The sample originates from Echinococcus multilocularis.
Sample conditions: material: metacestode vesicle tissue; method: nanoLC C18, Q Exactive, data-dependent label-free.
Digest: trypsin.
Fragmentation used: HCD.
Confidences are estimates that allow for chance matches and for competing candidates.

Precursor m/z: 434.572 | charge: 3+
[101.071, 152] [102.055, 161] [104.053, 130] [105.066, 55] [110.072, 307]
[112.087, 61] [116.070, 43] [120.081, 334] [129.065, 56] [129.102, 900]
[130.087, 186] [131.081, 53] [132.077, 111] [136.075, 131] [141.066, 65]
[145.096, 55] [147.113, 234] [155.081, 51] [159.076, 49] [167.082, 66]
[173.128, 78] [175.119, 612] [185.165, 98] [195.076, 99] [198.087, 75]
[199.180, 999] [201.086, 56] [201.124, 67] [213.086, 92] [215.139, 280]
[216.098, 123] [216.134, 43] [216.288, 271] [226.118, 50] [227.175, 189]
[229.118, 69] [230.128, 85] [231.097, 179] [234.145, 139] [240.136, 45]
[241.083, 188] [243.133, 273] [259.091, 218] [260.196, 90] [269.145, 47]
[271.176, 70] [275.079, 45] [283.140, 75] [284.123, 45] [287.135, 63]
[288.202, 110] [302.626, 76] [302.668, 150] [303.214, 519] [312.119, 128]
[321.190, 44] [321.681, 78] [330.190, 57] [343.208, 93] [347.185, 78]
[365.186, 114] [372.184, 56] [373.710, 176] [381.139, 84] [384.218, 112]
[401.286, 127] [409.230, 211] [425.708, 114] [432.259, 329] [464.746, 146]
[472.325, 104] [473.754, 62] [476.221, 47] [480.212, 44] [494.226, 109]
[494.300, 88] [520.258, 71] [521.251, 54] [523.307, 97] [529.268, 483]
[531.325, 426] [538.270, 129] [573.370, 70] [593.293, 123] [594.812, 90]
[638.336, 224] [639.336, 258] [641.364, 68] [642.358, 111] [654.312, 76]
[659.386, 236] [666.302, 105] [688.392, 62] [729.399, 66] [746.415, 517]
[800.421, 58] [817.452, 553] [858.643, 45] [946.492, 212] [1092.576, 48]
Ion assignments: 101.071 [Imm-Q], 102.055 [Imm-E], 112.087 [Imm-R-NH3], 131.081 [internal AS-CO], 141.066 [internal AS-H2O], 159.076 [internal AS], 175.119 [y1], 198.087 [internal SQ-H2O], 199.180 [a2], 201.086 [internal EA], 201.124 [internal VE-CO], 215.139 [internal LE-CO], 216.098 [internal SQ], 227.175 [b2], 229.118 [internal VE], 231.097 [internal EE-CO], 241.083 [internal EE-H2O], 243.133 [internal LE], 259.091 [internal EE], 287.135 [internal ASQ], 303.214 [y2], 321.190 [y5-H2O++], 321.681 [y5-NH3++], 330.190 [y5++], 373.710 [y6++], 409.230 [y7++], 432.259 [y3], 464.746 [y8-H2O++], 473.754 [y8++], 529.268 [y9-H2O++], 531.325 [y4], 538.270 [y9++], 594.812 [y10++], 641.364 [y5-H2O], 642.358 [y5-NH3], 659.386 [y5], 729.399 [y6-NH3], 746.415 [y6], 800.421 [y7-NH3], 817.452 [y7], 946.492 [y8]
Plausible peptides:
* LLEEASQVEKR - 99%
Monoisotopic mass: 1300.6987 Da; Explained intensity: 55%; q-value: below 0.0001; Protein: T complex protein 1 subunit zeta (EmuJ_000140900, A0A077RCZ4)